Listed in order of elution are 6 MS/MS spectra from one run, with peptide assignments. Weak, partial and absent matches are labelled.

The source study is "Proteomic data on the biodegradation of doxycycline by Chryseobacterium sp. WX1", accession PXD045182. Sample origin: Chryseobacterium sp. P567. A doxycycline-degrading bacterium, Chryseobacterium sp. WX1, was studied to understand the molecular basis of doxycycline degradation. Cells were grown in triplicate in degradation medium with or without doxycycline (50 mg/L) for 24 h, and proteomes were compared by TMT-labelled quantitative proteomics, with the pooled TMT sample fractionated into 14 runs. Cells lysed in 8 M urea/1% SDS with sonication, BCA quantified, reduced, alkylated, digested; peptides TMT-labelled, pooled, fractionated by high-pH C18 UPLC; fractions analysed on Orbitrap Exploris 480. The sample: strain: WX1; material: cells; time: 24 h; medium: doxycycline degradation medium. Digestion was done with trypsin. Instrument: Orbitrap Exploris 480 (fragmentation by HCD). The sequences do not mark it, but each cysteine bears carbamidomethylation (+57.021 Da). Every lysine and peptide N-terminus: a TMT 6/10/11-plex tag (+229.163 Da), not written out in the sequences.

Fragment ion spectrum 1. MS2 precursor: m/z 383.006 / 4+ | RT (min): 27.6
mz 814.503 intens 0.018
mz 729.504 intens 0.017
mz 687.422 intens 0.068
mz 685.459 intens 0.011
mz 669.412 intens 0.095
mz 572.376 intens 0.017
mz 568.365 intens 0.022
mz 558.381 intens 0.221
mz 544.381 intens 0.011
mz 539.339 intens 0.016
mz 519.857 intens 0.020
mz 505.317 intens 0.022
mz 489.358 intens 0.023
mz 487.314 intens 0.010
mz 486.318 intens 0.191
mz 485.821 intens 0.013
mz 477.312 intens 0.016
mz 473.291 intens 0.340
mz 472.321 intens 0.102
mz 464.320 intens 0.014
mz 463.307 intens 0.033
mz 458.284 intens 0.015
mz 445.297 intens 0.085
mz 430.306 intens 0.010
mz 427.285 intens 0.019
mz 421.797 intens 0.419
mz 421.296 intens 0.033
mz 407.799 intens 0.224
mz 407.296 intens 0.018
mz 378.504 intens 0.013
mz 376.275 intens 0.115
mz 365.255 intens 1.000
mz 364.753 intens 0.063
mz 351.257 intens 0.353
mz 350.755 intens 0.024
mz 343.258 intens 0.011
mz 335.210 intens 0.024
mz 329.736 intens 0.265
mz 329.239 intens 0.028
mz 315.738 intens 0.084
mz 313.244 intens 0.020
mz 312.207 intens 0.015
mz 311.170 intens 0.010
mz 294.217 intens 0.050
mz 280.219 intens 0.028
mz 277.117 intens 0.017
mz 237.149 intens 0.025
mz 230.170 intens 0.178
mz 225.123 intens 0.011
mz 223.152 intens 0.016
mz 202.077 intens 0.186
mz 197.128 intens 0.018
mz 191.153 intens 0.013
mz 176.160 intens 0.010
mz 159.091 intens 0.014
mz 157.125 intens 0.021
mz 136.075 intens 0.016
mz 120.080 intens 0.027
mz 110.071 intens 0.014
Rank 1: KAALELS[-18.0106]K
Match confidence: high, 90%
Other candidates: none close
Molecular formula: C62[13C]12H128N13[15N]3O17
Annotation:
mz 814.503 intens 0.018 = ?
mz 729.504 intens 0.017 = b3
mz 687.422 intens 0.068 = y4
mz 685.459 intens 0.011 = ?
mz 669.412 intens 0.095 = y4-H2O
mz 572.376 intens 0.017 = ?
mz 568.365 intens 0.022 = b7-H2O^2+
mz 558.381 intens 0.221 = y3
mz 544.381 intens 0.011 = ?
mz 539.339 intens 0.016 = ?
mz 519.857 intens 0.020 = ?
mz 505.317 intens 0.022 = ?
mz 489.358 intens 0.023 = ?
mz 487.314 intens 0.010 = ?
mz 486.318 intens 0.191 = b5^2+
mz 485.821 intens 0.013 = ?
mz 477.312 intens 0.016 = b5-H2O^2+
mz 473.291 intens 0.340 = ?
mz 472.321 intens 0.102 = ?
mz 464.320 intens 0.014 = ?
mz 463.307 intens 0.033 = ?
mz 458.284 intens 0.015 = ?
mz 445.297 intens 0.085 = y2
mz 430.306 intens 0.010 = ?
mz 427.285 intens 0.019 = y2-H2O
mz 421.797 intens 0.419 = b4^2+
mz 421.296 intens 0.033 = ?
mz 407.799 intens 0.224 = ?
mz 407.296 intens 0.018 = ?
mz 378.504 intens 0.013 = prec-H2O^4+
mz 376.275 intens 0.115 = y1
mz 365.255 intens 1.000 = b3^2+
mz 364.753 intens 0.063 = ?
mz 351.257 intens 0.353 = ?
mz 350.755 intens 0.024 = ?
mz 343.258 intens 0.011 = ?
mz 335.210 intens 0.024 = y4-H2O^2+
mz 329.736 intens 0.265 = b2^2+
mz 329.239 intens 0.028 = ?
mz 315.738 intens 0.084 = ?
mz 313.244 intens 0.020 = ?
mz 312.207 intens 0.015 = ?
mz 311.170 intens 0.010 = ?
mz 294.217 intens 0.050 = b1^2+
mz 280.219 intens 0.028 = ?
mz 277.117 intens 0.017 = ?
mz 237.149 intens 0.025 = ?
mz 230.170 intens 0.178 = intact tag
mz 225.123 intens 0.011 = ?
mz 223.152 intens 0.016 = y2^2+
mz 202.077 intens 0.186 = ?
mz 197.128 intens 0.018 = ?
mz 191.153 intens 0.013 = ?
mz 176.160 intens 0.010 = ?
mz 159.091 intens 0.014 = ?
mz 157.125 intens 0.021 = ?
mz 136.075 intens 0.016 = ?
mz 120.080 intens 0.027 = ?
mz 110.071 intens 0.014 = ?

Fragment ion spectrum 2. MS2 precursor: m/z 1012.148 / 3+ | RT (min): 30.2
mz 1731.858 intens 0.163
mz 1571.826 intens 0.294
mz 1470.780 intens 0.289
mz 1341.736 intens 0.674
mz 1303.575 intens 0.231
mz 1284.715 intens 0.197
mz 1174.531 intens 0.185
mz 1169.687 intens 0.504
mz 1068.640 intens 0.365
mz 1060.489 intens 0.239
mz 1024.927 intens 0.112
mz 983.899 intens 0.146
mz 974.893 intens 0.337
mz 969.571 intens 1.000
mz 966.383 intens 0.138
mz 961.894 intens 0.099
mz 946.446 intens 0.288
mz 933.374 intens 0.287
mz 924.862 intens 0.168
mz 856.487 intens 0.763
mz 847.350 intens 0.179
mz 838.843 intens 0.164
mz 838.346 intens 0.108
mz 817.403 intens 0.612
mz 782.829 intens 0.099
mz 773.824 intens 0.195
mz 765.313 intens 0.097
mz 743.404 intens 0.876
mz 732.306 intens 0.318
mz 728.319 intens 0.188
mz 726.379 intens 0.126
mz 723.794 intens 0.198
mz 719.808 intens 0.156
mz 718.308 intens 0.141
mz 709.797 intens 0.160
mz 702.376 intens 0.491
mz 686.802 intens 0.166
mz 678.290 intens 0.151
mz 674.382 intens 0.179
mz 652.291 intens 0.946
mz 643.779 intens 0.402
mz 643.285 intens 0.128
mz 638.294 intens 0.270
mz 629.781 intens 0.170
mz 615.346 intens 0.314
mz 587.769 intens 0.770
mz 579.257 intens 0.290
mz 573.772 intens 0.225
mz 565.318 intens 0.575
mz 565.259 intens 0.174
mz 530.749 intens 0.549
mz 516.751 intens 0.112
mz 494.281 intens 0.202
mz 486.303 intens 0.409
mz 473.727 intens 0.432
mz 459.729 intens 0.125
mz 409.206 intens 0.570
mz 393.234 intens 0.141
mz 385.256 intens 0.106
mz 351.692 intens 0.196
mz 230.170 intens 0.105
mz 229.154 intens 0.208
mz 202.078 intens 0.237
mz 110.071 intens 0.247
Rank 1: YTAHDENNECTEGDTVLIQETRPL
Match confidence: very high, 99%
Other candidates: none close
Molecular formula: C124[13C]4H201N34[15N]O48S | Source protein: Small ribosomal subunit protein uS17 (rpsQ, A0A1Z3W7D3) | Residues: 45-68
Annotation:
mz 1731.858 intens 0.163 = y15
mz 1571.826 intens 0.294 = y14
mz 1470.780 intens 0.289 = y13
mz 1341.736 intens 0.674 = y12
mz 1303.575 intens 0.231 = b9
mz 1284.715 intens 0.197 = y11
mz 1174.531 intens 0.185 = b8
mz 1169.687 intens 0.504 = y10
mz 1068.640 intens 0.365 = y9
mz 1060.489 intens 0.239 = b7
mz 1024.927 intens 0.112 = b16-NH3^2+
mz 983.899 intens 0.146 = b15^2+
mz 974.893 intens 0.337 = b15-H2O^2+
mz 969.571 intens 1.000 = y8
mz 966.383 intens 0.138 = ?
mz 961.894 intens 0.099 = ?
mz 946.446 intens 0.288 = b6
mz 933.374 intens 0.287 = b14^2+
mz 924.862 intens 0.168 = b14-NH3^2+
mz 856.487 intens 0.763 = y7
mz 847.350 intens 0.179 = b12^2+
mz 838.843 intens 0.164 = b12-NH3^2+
mz 838.346 intens 0.108 = b12-H2O^2+
mz 817.403 intens 0.612 = b5
mz 782.829 intens 0.099 = b11^2+
mz 773.824 intens 0.195 = b11-H2O^2+
mz 765.313 intens 0.097 = ?
mz 743.404 intens 0.876 = y6
mz 732.306 intens 0.318 = b10^2+
mz 728.319 intens 0.188 = ?
mz 726.379 intens 0.126 = y6-NH3
mz 723.794 intens 0.198 = b10-NH3^2+
mz 719.808 intens 0.156 = ?
mz 718.308 intens 0.141 = ?
mz 709.797 intens 0.160 = ?
mz 702.376 intens 0.491 = b4
mz 686.802 intens 0.166 = ?
mz 678.290 intens 0.151 = ?
mz 674.382 intens 0.179 = a4
mz 652.291 intens 0.946 = b9^2+
mz 643.779 intens 0.402 = b9-NH3^2+
mz 643.285 intens 0.128 = b9-H2O^2+
mz 638.294 intens 0.270 = ?
mz 629.781 intens 0.170 = ?
mz 615.346 intens 0.314 = y5
mz 587.769 intens 0.770 = b8^2+
mz 579.257 intens 0.290 = b8-NH3^2+
mz 573.772 intens 0.225 = ?
mz 565.318 intens 0.575 = b3
mz 565.259 intens 0.174 = ?
mz 530.749 intens 0.549 = b7^2+
mz 516.751 intens 0.112 = ?
mz 494.281 intens 0.202 = b2
mz 486.303 intens 0.409 = y4
mz 473.727 intens 0.432 = b6^2+
mz 459.729 intens 0.125 = ?
mz 409.206 intens 0.570 = b5^2+
mz 393.234 intens 0.141 = b1
mz 385.256 intens 0.106 = y3
mz 351.692 intens 0.196 = b4^2+
mz 230.170 intens 0.105 = intact tag
mz 229.154 intens 0.208 = y2
mz 202.078 intens 0.237 = ?
mz 110.071 intens 0.247 = immonium H

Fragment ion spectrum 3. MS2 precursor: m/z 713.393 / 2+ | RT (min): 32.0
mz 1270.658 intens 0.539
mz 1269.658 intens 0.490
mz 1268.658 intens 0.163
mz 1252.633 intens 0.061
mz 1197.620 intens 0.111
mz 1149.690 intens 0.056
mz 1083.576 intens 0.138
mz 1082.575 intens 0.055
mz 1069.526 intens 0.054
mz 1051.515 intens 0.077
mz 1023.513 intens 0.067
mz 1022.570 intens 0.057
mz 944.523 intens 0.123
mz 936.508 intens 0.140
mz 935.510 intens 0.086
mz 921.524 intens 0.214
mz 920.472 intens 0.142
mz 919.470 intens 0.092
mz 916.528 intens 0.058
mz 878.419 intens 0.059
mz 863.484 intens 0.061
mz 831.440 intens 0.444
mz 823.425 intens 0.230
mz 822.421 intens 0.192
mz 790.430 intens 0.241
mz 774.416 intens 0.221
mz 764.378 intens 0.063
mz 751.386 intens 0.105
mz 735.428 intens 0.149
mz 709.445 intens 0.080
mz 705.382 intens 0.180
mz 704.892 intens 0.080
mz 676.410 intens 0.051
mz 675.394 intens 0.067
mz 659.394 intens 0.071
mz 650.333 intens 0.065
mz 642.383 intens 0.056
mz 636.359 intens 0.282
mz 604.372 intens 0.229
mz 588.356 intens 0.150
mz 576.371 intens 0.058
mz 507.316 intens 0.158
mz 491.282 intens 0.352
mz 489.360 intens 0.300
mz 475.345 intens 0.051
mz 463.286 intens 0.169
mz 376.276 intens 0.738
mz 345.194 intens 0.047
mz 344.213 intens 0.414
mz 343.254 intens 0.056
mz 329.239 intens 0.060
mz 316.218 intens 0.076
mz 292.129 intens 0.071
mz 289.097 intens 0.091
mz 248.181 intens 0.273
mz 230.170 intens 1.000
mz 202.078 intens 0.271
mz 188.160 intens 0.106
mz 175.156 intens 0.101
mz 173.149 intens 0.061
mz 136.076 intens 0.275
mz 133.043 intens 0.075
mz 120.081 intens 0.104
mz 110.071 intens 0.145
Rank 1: NFIADEMK
Match confidence: very high, 99%
Other candidates: none close
Molecular formula: C58[13C]8H106N12[15N]2O18S
Annotation:
mz 1270.658 intens 0.539 = ?
mz 1269.658 intens 0.490 = ?
mz 1268.658 intens 0.163 = ?
mz 1252.633 intens 0.061 = ?
mz 1197.620 intens 0.111 = ?
mz 1149.690 intens 0.056 = ?
mz 1083.576 intens 0.138 = ?
mz 1082.575 intens 0.055 = y7
mz 1069.526 intens 0.054 = ?
mz 1051.515 intens 0.077 = ?
mz 1023.513 intens 0.067 = ?
mz 1022.570 intens 0.057 = ?
mz 944.523 intens 0.123 = ?
mz 936.508 intens 0.140 = ?
mz 935.510 intens 0.086 = y6
mz 921.524 intens 0.214 = ?
mz 920.472 intens 0.142 = ?
mz 919.470 intens 0.092 = b6
mz 916.528 intens 0.058 = ?
mz 878.419 intens 0.059 = ?
mz 863.484 intens 0.061 = ?
mz 831.440 intens 0.444 = ?
mz 823.425 intens 0.230 = ?
mz 822.421 intens 0.192 = y5
mz 790.430 intens 0.241 = b5
mz 774.416 intens 0.221 = ?
mz 764.378 intens 0.063 = ?
mz 751.386 intens 0.105 = y4
mz 735.428 intens 0.149 = ?
mz 709.445 intens 0.080 = ?
mz 705.382 intens 0.180 = ?
mz 704.892 intens 0.080 = ?
mz 676.410 intens 0.051 = ?
mz 675.394 intens 0.067 = ?
mz 659.394 intens 0.071 = ?
mz 650.333 intens 0.065 = ?
mz 642.383 intens 0.056 = ?
mz 636.359 intens 0.282 = y3
mz 604.372 intens 0.229 = b3
mz 588.356 intens 0.150 = ?
mz 576.371 intens 0.058 = a3
mz 507.316 intens 0.158 = y2
mz 491.282 intens 0.352 = b2
mz 489.360 intens 0.300 = ?
mz 475.345 intens 0.051 = ?
mz 463.286 intens 0.169 = a2
mz 376.276 intens 0.738 = y1
mz 345.194 intens 0.047 = ?
mz 344.213 intens 0.414 = b1
mz 343.254 intens 0.056 = ?
mz 329.239 intens 0.060 = ?
mz 316.218 intens 0.076 = a1
mz 292.129 intens 0.071 = ?
mz 289.097 intens 0.091 = ?
mz 248.181 intens 0.273 = ?
mz 230.170 intens 1.000 = intact tag
mz 202.078 intens 0.271 = ?
mz 188.160 intens 0.106 = ?
mz 175.156 intens 0.101 = ?
mz 173.149 intens 0.061 = ?
mz 136.076 intens 0.275 = ?
mz 133.043 intens 0.075 = ?
mz 120.081 intens 0.104 = immonium F
mz 110.071 intens 0.145 = ?

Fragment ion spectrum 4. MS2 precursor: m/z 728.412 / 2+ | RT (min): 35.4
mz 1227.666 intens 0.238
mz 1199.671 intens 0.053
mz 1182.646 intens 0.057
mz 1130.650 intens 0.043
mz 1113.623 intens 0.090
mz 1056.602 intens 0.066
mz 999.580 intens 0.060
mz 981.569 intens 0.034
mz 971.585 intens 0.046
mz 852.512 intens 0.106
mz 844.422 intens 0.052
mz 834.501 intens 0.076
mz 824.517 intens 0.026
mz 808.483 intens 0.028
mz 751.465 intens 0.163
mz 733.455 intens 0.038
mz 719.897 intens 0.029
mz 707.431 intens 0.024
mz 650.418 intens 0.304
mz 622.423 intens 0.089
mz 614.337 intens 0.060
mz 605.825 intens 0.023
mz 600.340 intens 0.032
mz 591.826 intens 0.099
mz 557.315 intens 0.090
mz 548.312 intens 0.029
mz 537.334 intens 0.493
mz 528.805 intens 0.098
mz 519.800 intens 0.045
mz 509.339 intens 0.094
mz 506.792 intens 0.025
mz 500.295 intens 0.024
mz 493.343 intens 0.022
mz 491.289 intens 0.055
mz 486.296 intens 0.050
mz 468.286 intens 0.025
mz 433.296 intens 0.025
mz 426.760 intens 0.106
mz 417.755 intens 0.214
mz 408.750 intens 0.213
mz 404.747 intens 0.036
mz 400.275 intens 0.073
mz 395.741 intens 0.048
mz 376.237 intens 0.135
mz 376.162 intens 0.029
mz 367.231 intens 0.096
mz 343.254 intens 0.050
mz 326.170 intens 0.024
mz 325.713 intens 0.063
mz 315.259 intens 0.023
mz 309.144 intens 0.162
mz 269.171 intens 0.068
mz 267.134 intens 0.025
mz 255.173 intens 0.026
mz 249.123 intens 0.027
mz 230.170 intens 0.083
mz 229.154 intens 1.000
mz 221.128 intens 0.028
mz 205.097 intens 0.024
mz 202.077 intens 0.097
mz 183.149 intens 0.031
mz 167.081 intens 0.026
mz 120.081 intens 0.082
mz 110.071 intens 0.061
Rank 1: LGHITTFGGNPL
Match confidence: very high, 99%
Other candidates: none close
Molecular formula: C64[13C]4H107N16[15N]O18
Annotation:
mz 1227.666 intens 0.238 = b10
mz 1199.671 intens 0.053 = a10
mz 1182.646 intens 0.057 = ?
mz 1130.650 intens 0.043 = ?
mz 1113.623 intens 0.090 = b9
mz 1056.602 intens 0.066 = b8
mz 999.580 intens 0.060 = b7
mz 981.569 intens 0.034 = b7-H2O
mz 971.585 intens 0.046 = a7
mz 852.512 intens 0.106 = b6
mz 844.422 intens 0.052 = ?
mz 834.501 intens 0.076 = b6-H2O
mz 824.517 intens 0.026 = a6
mz 808.483 intens 0.028 = ?
mz 751.465 intens 0.163 = b5
mz 733.455 intens 0.038 = b5-H2O
mz 719.897 intens 0.029 = prec-NH3^2+
mz 707.431 intens 0.024 = ?
mz 650.418 intens 0.304 = b4
mz 622.423 intens 0.089 = a4
mz 614.337 intens 0.060 = b10^2+
mz 605.825 intens 0.023 = b10-NH3^2+
mz 600.340 intens 0.032 = ?
mz 591.826 intens 0.099 = ?
mz 557.315 intens 0.090 = b9^2+
mz 548.312 intens 0.029 = b9-H2O^2+
mz 537.334 intens 0.493 = b3
mz 528.805 intens 0.098 = b8^2+
mz 519.800 intens 0.045 = b8-H2O^2+
mz 509.339 intens 0.094 = a3
mz 506.792 intens 0.025 = ?
mz 500.295 intens 0.024 = b7^2+
mz 493.343 intens 0.022 = ?
mz 491.289 intens 0.055 = b7-H2O^2+
mz 486.296 intens 0.050 = ?
mz 468.286 intens 0.025 = ?
mz 433.296 intens 0.025 = ?
mz 426.760 intens 0.106 = b6^2+
mz 417.755 intens 0.214 = b6-H2O^2+
mz 408.750 intens 0.213 = ?
mz 404.747 intens 0.036 = ?
mz 400.275 intens 0.073 = b2
mz 395.741 intens 0.048 = ?
mz 376.237 intens 0.135 = ?
mz 376.162 intens 0.029 = FGGN internal
mz 367.231 intens 0.096 = ?
mz 343.254 intens 0.050 = b1
mz 326.170 intens 0.024 = y3-NH3
mz 325.713 intens 0.063 = ?
mz 315.259 intens 0.023 = a1
mz 309.144 intens 0.162 = ?
mz 269.171 intens 0.068 = ?
mz 267.134 intens 0.025 = ?
mz 255.173 intens 0.026 = ?
mz 249.123 intens 0.027 = TF internal
mz 230.170 intens 0.083 = intact tag
mz 229.154 intens 1.000 = y2
mz 221.128 intens 0.028 = TF-CO internal
mz 205.097 intens 0.024 = FG internal
mz 202.077 intens 0.097 = ?
mz 183.149 intens 0.031 = ?
mz 167.081 intens 0.026 = ?
mz 120.081 intens 0.082 = immonium F
mz 110.071 intens 0.061 = immonium H

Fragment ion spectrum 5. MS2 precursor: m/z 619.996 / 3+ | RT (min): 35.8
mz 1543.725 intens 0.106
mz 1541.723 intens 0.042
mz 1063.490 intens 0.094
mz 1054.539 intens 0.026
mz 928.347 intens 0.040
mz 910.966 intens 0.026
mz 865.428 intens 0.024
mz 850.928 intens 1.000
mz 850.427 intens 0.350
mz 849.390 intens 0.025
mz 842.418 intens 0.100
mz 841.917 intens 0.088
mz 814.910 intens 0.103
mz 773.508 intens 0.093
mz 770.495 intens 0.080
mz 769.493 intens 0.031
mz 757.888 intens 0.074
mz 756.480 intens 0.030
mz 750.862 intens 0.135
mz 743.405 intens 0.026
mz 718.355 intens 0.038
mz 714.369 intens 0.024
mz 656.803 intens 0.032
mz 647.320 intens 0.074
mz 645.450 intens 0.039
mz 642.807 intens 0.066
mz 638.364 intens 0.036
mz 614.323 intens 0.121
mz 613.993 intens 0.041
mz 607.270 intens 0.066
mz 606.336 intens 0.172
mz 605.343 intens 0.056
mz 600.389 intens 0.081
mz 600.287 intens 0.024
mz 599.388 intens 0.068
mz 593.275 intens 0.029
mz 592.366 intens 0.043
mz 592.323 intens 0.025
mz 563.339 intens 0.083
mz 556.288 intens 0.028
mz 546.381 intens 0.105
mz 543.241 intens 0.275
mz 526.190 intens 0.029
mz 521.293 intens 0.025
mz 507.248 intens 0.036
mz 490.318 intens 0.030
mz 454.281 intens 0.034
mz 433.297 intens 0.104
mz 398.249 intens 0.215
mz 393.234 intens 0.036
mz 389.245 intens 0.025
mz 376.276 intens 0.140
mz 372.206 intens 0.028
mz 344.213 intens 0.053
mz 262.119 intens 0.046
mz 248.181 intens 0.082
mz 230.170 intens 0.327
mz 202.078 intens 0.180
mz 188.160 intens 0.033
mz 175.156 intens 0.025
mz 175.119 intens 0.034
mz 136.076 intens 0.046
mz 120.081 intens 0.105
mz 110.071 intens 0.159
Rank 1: NSSEAMVDQVLGK with a sodium ion in place of a proton (+21.982 Da) (unlocalised)
Match confidence: high, 90%
Other candidates: none close
Source protein: Ribosome maturation factor RimM (rimM, A0A1Z3W3Z3) | Residues: 70-82
Annotation:
mz 1543.725 intens 0.106 = ?
mz 1541.723 intens 0.042 = ?
mz 1063.490 intens 0.094 = ?
mz 1054.539 intens 0.026 = ?
mz 928.347 intens 0.040 = ?
mz 910.966 intens 0.026 = ?
mz 865.428 intens 0.024 = ?
mz 850.928 intens 1.000 = ?
mz 850.427 intens 0.350 = ?
mz 849.390 intens 0.025 = b6
mz 842.418 intens 0.100 = ?
mz 841.917 intens 0.088 = ?
mz 814.910 intens 0.103 = ?
mz 773.508 intens 0.093 = y5
mz 770.495 intens 0.080 = ?
mz 769.493 intens 0.031 = ?
mz 757.888 intens 0.074 = y12^2+
mz 756.480 intens 0.030 = y5-NH3
mz 750.862 intens 0.135 = ?
mz 743.405 intens 0.026 = ?
mz 718.355 intens 0.038 = b5
mz 714.369 intens 0.024 = y11^2+
mz 656.803 intens 0.032 = ?
mz 647.320 intens 0.074 = b4
mz 645.450 intens 0.039 = y4
mz 642.807 intens 0.066 = ?
mz 638.364 intens 0.036 = ?
mz 614.323 intens 0.121 = prec-NH3^3+
mz 613.993 intens 0.041 = prec-H2O^3+
mz 607.270 intens 0.066 = ?
mz 606.336 intens 0.172 = y9^2+
mz 605.343 intens 0.056 = ?
mz 600.389 intens 0.081 = ?
mz 600.287 intens 0.024 = ?
mz 599.388 intens 0.068 = ?
mz 593.275 intens 0.029 = ?
mz 592.366 intens 0.043 = ?
mz 592.323 intens 0.025 = ?
mz 563.339 intens 0.083 = ?
mz 556.288 intens 0.028 = ?
mz 546.381 intens 0.105 = y3
mz 543.241 intens 0.275 = ?
mz 526.190 intens 0.029 = ?
mz 521.293 intens 0.025 = ?
mz 507.248 intens 0.036 = ?
mz 490.318 intens 0.030 = ?
mz 454.281 intens 0.034 = ?
mz 433.297 intens 0.104 = y2
mz 398.249 intens 0.215 = ?
mz 393.234 intens 0.036 = ?
mz 389.245 intens 0.025 = ?
mz 376.276 intens 0.140 = y1
mz 372.206 intens 0.028 = ?
mz 344.213 intens 0.053 = b1
mz 262.119 intens 0.046 = ?
mz 248.181 intens 0.082 = ?
mz 230.170 intens 0.327 = intact tag
mz 202.078 intens 0.180 = ?
mz 188.160 intens 0.033 = ?
mz 175.156 intens 0.025 = ?
mz 175.119 intens 0.034 = ?
mz 136.076 intens 0.046 = ?
mz 120.081 intens 0.105 = ?
mz 110.071 intens 0.159 = ?

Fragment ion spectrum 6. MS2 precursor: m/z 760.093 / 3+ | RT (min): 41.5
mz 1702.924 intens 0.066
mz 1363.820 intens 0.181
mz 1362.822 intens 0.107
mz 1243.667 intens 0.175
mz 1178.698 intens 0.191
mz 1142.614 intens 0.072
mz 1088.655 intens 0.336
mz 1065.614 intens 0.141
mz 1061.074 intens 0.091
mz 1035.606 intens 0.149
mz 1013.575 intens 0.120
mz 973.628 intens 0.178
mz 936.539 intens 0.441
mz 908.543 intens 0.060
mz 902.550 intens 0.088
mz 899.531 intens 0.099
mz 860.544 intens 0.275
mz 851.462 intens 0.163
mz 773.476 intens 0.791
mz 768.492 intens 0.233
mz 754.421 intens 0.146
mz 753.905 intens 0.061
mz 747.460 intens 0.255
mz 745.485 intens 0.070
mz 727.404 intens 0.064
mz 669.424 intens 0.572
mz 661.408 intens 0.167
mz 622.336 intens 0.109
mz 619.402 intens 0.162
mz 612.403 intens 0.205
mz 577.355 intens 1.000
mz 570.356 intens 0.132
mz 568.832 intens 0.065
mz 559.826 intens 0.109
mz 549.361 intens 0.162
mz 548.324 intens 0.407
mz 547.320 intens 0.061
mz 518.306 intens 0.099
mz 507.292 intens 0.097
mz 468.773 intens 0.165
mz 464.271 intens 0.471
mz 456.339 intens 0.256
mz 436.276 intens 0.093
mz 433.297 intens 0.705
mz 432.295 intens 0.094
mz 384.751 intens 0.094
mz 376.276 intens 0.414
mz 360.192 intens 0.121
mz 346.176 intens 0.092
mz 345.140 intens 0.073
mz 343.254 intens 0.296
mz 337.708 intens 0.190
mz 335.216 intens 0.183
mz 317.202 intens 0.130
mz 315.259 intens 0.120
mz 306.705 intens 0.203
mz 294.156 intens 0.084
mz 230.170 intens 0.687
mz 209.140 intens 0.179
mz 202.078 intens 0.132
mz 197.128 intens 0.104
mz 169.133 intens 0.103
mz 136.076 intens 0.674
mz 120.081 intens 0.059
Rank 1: SFIPVYVTENMVRHK
Match confidence: moderate, 75%
Other candidates: none close
Annotation:
mz 1702.924 intens 0.066 = ?
mz 1363.820 intens 0.181 = ?
mz 1362.822 intens 0.107 = ?
mz 1243.667 intens 0.175 = y8
mz 1178.698 intens 0.191 = ?
mz 1142.614 intens 0.072 = y7
mz 1088.655 intens 0.336 = ?
mz 1065.614 intens 0.141 = ?
mz 1061.074 intens 0.091 = ?
mz 1035.606 intens 0.149 = b7
mz 1013.575 intens 0.120 = y6
mz 973.628 intens 0.178 = ?
mz 936.539 intens 0.441 = b6
mz 908.543 intens 0.060 = ?
mz 902.550 intens 0.088 = ?
mz 899.531 intens 0.099 = y5
mz 860.544 intens 0.275 = ?
mz 851.462 intens 0.163 = y12^2+
mz 773.476 intens 0.791 = b5
mz 768.492 intens 0.233 = y4
mz 754.421 intens 0.146 = prec-NH3^3+
mz 753.905 intens 0.061 = ?
mz 747.460 intens 0.255 = ?
mz 745.485 intens 0.070 = ?
mz 727.404 intens 0.064 = ?
mz 669.424 intens 0.572 = y3
mz 661.408 intens 0.167 = ?
mz 622.336 intens 0.109 = y8^2+
mz 619.402 intens 0.162 = ?
mz 612.403 intens 0.205 = ?
mz 577.355 intens 1.000 = b3
mz 570.356 intens 0.132 = ?
mz 568.832 intens 0.065 = ?
mz 559.826 intens 0.109 = ?
mz 549.361 intens 0.162 = a3
mz 548.324 intens 0.407 = ?
mz 547.320 intens 0.061 = ?
mz 518.306 intens 0.099 = ?
mz 507.292 intens 0.097 = y6^2+
mz 468.773 intens 0.165 = ?
mz 464.271 intens 0.471 = b2
mz 456.339 intens 0.256 = ?
mz 436.276 intens 0.093 = a2
mz 433.297 intens 0.705 = ?
mz 432.295 intens 0.094 = ?
mz 384.751 intens 0.094 = y4^2+
mz 376.276 intens 0.414 = y1
mz 360.192 intens 0.121 = ?
mz 346.176 intens 0.092 = ?
mz 345.140 intens 0.073 = TEN internal
mz 343.254 intens 0.296 = ?
mz 337.708 intens 0.190 = ?
mz 335.216 intens 0.183 = y3^2+
mz 317.202 intens 0.130 = b1
mz 315.259 intens 0.120 = ?
mz 306.705 intens 0.203 = ?
mz 294.156 intens 0.084 = ?
mz 230.170 intens 0.687 = intact tag
mz 209.140 intens 0.179 = ?
mz 202.078 intens 0.132 = ?
mz 197.128 intens 0.104 = PV internal
mz 169.133 intens 0.103 = PV-CO internal
mz 136.076 intens 0.674 = immonium Y
mz 120.081 intens 0.059 = immonium F